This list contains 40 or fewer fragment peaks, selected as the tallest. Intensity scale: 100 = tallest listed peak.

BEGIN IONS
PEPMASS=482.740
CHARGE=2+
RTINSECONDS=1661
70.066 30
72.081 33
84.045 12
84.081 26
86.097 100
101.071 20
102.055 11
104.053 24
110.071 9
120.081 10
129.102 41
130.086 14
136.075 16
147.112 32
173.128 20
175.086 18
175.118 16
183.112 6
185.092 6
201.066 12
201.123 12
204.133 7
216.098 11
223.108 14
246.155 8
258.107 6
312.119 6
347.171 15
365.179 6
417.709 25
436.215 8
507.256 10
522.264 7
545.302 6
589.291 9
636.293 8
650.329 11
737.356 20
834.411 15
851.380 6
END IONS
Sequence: LSQEAAW[+31.9898]K (strong, 90%)
Modifications: dioxidation on W7; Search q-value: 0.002; Protein match: Glucose-6-phosphate isomerase (100115189, A0A7M6UW58); Neutral mass: 963.465 Da
Peak assignments:
147.112  y(1)
365.179  y(2)
436.215  y(3)
507.256  y(4)
636.293  y(5)
851.380  y(7)
201.123  b(2)
129.102  y(1)-H2O
130.086  y(1)-NH3
347.171  y(2)-H2O
183.112  b(2)-H2O
173.128  a(2)
84.045  imm(E-H2O)
84.081  imm(K-NH3)
86.097  imm(L/I)
101.071  imm(Q)
102.055  imm(E)

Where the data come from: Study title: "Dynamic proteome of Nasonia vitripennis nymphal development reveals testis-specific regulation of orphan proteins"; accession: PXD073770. This sample is of Nasonia vitripennis origin. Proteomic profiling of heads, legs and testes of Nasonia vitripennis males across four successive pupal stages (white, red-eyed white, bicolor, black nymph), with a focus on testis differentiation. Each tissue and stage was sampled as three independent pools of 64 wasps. Digested with trypsin. Acquisition instrument: Q Exactive HF.